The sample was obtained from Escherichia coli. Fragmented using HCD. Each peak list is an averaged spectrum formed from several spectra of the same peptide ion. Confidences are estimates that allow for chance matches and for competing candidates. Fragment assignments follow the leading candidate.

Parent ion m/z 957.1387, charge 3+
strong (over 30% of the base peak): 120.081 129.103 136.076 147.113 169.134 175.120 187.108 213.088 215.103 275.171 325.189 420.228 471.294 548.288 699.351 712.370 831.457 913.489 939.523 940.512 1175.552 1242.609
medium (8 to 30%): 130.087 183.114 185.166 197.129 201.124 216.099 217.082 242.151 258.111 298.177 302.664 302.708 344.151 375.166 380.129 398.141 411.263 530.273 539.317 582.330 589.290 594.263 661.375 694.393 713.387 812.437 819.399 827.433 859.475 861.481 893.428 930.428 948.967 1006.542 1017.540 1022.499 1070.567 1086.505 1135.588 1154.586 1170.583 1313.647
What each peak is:
ion	m/z
y1 +R	175.120
y6	694.393
y7 +H	831.457
y8 +W	1017.540
y9 +H	1154.586
y20^2	1170.583
b2 +TN	216.099
b5 +NSI	530.273
imm(Y)	136.076
Possible peptides:
#1 TNNSIASSHILALN[Deamidated]YDHWHYSVVAR - 75%
#2 TN[Deamidated]NSIASSHILALNYDHWHYSVVAR - 5%
#3 TNN[Deamidated]SIASSHILALNYDHWHYSVVAR - 5%
These differ only in where the modification sits.